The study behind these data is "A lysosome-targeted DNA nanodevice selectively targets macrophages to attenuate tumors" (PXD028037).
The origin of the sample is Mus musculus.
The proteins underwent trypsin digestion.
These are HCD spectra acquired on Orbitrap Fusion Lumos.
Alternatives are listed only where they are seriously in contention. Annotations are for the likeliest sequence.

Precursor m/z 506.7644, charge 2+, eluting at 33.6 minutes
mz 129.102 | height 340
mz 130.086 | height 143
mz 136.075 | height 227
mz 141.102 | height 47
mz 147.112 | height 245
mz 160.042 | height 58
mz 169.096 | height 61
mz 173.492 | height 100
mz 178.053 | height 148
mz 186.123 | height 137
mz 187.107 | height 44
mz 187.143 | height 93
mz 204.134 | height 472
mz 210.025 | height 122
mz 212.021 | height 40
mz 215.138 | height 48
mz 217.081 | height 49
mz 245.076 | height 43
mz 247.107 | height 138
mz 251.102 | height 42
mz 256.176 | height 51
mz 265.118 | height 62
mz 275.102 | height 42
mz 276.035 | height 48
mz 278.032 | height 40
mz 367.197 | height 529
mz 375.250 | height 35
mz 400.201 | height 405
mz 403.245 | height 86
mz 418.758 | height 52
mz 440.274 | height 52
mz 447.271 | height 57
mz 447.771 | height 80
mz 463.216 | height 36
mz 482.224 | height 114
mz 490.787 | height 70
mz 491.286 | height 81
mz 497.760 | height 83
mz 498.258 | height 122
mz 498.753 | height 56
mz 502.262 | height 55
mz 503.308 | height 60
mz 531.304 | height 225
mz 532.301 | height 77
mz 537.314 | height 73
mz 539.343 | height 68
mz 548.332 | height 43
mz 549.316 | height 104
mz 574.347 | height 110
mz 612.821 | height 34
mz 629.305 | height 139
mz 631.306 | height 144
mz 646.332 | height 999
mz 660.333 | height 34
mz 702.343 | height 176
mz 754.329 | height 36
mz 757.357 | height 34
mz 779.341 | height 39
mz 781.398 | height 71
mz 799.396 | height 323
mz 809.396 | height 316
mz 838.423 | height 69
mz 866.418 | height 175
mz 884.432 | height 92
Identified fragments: y1 (147.112); y2 (204.134); y3 (367.197); y4 (482.224); y6 (757.357); b2 (256.176); b3 (403.245); b4 (531.304); b5 (646.332); b6 (809.396); b7 (866.418); y1-H2O (129.102); y1-NH3 (130.086); y2-H2O (186.123); y2-NH3 (187.107); b5-NH3 (629.305); a3 (375.250); a4 (503.308); a6 (781.398); a7 (838.423); prec-H2O++ (497.760); imm Y (136.075)
Proposed sequence: RVFQN[Deamidated]YGK (secure, 99%)
PTMs: deamidation on N5 | Formula: C46H69N13O13 | Mass error: +0.5 ppm | Intensity explained: 56% | Bonds covered: 6 of 7 | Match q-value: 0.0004 | From protein: Annexin A1 (Anxa1, P10107) | Position in protein: 235-242 | Residues whose order the peaks leave open: R1-V2